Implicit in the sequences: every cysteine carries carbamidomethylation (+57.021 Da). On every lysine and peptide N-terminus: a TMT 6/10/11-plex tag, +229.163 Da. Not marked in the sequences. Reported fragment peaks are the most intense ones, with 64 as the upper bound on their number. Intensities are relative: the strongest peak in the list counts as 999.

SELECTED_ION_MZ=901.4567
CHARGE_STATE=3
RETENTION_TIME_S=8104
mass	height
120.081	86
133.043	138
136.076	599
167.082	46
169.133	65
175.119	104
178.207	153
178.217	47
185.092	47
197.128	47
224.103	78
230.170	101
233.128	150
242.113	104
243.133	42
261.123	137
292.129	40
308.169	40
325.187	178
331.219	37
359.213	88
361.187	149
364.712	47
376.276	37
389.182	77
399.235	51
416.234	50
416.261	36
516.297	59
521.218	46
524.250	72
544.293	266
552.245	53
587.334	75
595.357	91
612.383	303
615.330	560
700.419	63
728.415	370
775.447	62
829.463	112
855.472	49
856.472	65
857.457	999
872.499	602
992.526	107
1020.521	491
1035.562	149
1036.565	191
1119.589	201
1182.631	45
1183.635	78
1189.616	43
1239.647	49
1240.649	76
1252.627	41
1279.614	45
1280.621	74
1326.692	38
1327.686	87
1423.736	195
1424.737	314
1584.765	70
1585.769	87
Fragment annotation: 120.081 imm(F), 133.043 imm(C(cam)), 136.076 imm(Y), 167.082 PS-H2O internal, 169.133 PV-CO internal, 175.119 y1, 185.092 PS internal, 197.128 PV internal, 224.103 PSG-H2O internal, 230.170 intact tag, 233.128 YP-CO internal, 242.113 PSG internal, 243.133 LE internal, 261.123 YP internal, 292.129 SGF internal, 325.187 PVQ internal, 331.219 a1, 359.213 b1, 389.182 PSGF internal, 399.235 y3-NH3, 416.234 b2, 416.261 y3, 516.297 a3, 544.293 b3, 552.245 PSGFY internal, 587.334 a4, 595.357 y5-NH3, 612.383 y5, 615.330 b4, 700.419 a5, 728.415 b5, 775.447 y6, 829.463 a6, 855.472 y7-NH3, 857.457 b6, 872.499 y7, 992.526 a7, 1020.521 b7, 1035.562 y8, 1036.565 y8 M+1, 1119.589 b8, 1182.631 y9, 1239.647 y10, 1279.614 b9, 1326.692 y11, 1423.736 y12, 1424.737 y12 M+1
Candidate: EGQALEYVCPSGFYPYPVQIR [firm]
Calculated monoisotopic mass: 2701.3413 Da | Precursor mass error: +2.6 ppm | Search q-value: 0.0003 | Protein: Complement factor B (CFB, A0ABI7YSR0) | Species: Felis catus | Order not shown by the fragments: P17-V18, Q19-I20

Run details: Sample source (organism): Felis catus. Protease: trypsin. Note that the instrument was Orbitrap Fusion Lumos.